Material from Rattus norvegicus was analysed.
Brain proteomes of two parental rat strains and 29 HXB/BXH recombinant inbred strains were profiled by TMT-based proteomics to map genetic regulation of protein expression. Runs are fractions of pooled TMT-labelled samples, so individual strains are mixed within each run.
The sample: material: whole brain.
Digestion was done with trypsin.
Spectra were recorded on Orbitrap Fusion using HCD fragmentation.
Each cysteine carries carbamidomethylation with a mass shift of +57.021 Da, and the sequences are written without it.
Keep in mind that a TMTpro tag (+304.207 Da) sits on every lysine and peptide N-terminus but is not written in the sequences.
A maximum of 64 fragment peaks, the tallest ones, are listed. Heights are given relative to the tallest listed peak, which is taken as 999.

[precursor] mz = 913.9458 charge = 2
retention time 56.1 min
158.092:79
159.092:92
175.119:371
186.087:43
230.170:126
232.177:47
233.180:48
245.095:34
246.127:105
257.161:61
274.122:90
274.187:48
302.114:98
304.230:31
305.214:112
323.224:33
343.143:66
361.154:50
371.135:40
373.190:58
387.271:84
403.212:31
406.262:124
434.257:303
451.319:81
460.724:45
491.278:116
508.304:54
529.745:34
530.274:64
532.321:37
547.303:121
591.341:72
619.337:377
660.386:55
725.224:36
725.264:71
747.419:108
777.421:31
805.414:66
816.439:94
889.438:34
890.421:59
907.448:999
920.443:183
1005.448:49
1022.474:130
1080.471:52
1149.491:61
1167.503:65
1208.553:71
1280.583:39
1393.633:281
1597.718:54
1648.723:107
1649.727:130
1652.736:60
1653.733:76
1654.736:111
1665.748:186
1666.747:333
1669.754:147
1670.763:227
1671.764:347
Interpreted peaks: {"175.119": "y1", "274.187": "y2", "387.271": "y3", "547.303": "y4", "660.386": "y5", "747.419": "y6", "907.448": "y7", "1022.474": "y8", "1208.553": "y9", "1393.633": "y11", "434.257": "b1", "491.278": "b2", "619.337": "b3", "805.414": "b4", "920.443": "b5", "1080.471": "b6", "1167.503": "b7", "1280.583": "b8", "158.092": "y1-NH3", "257.161": "y2-NH3", "530.274": "y4-NH3", "889.438": "y7-H2O", "890.421": "y7-NH3", "1005.448": "y8-NH3", "1149.491": "b7-H2O", "406.262": "a1", "591.341": "a3", "777.421": "a4", "186.087": "int GQ", "246.127": "int IC-CO", "274.122": "int IC", "302.114": "int WD", "343.143": "int CSI-H2O", "361.154": "int CSI", "373.190": "int CLV", "159.092": "W immonium", "305.214": "tag ion"}
Possible identities: {"EGQWDCSICLVR": 0.99}
Elemental formula: C71[13C]7H124N20[15N]2O24S2 | Observed mass: 1825.877 Da | Order not shown by the fragments: none